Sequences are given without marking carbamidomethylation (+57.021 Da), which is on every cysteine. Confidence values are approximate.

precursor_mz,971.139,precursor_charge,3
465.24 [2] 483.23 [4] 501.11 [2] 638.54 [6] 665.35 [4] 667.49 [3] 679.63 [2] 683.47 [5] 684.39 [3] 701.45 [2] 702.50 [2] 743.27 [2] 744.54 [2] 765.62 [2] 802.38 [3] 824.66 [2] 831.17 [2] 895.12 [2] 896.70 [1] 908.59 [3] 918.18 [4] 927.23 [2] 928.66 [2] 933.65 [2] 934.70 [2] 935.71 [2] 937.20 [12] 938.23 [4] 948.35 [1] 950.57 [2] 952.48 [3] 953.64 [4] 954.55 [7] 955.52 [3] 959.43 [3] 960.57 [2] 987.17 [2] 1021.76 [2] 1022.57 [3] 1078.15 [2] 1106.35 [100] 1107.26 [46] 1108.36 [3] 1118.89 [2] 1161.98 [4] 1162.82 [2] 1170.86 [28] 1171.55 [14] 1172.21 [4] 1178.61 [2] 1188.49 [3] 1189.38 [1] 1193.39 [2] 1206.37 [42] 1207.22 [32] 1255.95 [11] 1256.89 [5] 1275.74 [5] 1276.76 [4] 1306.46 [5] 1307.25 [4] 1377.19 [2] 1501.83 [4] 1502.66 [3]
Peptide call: AASATVAEPAAVPAAAETPADDAGQPHAPEK
Match probability: 90%
Modifications: none
Formula: C124H195N35O46
Theoretical neutral mass: 2910.3995 Da
Matched intensity: 48%
Backbone bonds with an ion: 6 of 30
Protein: Splicing_factor_ptsr1-like_protein (LINF_070014900, A0A6L0WKV8)
Species: Leishmania infantum
Termini: one end was not made by the enzyme
Ion assignments:
483.23,b6-H2O
501.11,b6
683.47,b8-H2O
701.45,b8
937.20,y19^2+
1106.35,y23^2+
1170.86,y24^2+
1206.37,y25^2+
1255.95,y26^2+
1306.46,y27^2+

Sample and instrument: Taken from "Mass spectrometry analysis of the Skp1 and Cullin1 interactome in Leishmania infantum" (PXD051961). Sample species: Leishmania infantum. Recorded for this sample: material: promastigote cells; genotype: 3xmyc-mCherry::SKP1 tagged; treatment: anti-myc pull-down, bait SKP1; extract: anti-myc immunoprecipitate, on-bead tryptic digest. The protein sample was treated with trypsin for digestion. The measurements used LTQ Orbitrap Velos as the mass spectrometer and CID for fragmentation. Fragment masses are of low resolution, good to about 0.5 m/z.